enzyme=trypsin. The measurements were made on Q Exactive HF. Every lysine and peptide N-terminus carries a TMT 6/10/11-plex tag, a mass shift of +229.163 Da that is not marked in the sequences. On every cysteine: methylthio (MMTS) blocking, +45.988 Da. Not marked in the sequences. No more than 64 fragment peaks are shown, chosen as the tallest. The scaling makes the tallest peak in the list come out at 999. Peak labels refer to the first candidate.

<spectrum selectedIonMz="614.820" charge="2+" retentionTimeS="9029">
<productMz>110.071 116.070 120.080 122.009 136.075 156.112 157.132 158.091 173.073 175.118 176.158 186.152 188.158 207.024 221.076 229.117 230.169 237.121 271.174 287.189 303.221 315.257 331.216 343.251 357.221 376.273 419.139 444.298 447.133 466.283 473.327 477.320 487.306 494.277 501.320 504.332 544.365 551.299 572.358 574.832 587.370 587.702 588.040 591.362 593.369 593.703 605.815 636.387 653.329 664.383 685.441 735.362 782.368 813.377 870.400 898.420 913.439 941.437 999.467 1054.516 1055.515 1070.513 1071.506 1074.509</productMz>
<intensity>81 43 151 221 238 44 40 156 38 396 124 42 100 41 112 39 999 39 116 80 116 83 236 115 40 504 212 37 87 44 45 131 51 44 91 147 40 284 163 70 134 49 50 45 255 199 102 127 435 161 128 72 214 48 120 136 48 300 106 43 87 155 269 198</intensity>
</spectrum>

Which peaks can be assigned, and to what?
175.118 is y1 | 735.362 is y7 | 898.420 is y8 | 331.216 is b1 | 494.277 is b2 | 551.299 is b3 | 664.383 is b4 | 813.377 is b5 | 870.400 is b6 | 941.437 is b7 | 1054.516 is b8 | 158.091 is y1-NH3 | 271.174 is y2-NH3 | 303.221 is a1 | 466.283 is a2 | 636.387 is a4 | 913.439 is a7 | 605.815 is prec-H2O²⁺ | 136.075 is imm(Y) | 230.169 is tag ion

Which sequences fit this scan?
TYGICGAIR 99%